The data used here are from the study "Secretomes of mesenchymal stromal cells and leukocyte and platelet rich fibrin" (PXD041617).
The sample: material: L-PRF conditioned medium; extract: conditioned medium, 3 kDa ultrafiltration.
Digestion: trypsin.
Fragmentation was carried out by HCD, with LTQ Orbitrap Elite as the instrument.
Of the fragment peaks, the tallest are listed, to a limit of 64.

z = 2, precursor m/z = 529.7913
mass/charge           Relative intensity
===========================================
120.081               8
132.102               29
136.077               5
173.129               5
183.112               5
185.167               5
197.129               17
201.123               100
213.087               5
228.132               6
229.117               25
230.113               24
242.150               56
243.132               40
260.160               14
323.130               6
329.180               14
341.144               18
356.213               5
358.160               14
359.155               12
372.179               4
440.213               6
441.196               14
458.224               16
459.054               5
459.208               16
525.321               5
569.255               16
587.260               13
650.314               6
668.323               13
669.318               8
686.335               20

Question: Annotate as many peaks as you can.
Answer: 132.102 -> y1, 260.160 -> y2, 229.117 -> b2, 358.160 -> b3, 459.208 -> b4, 587.260 -> b5, 686.335 -> b6, 242.150 -> y2-H2O, 243.132 -> y2-NH3, 441.196 -> b4-H2O, 569.255 -> b5-H2O, 668.323 -> b6-H2O, 201.123 -> a2, 228.132 -> QV internal, 230.113 -> TQ internal, 329.180 -> TQV internal, 341.144 -> ETQ-H2O internal, 359.155 -> ETQ internal, 458.224 -> ETQV internal

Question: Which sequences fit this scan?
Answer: DLETQVIQL, 99%

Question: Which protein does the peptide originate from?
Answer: Microtubule-associated protein RP/EB family member 2 (MAPRE2, Q15555), residues 239 to 247.

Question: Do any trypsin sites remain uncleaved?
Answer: None present.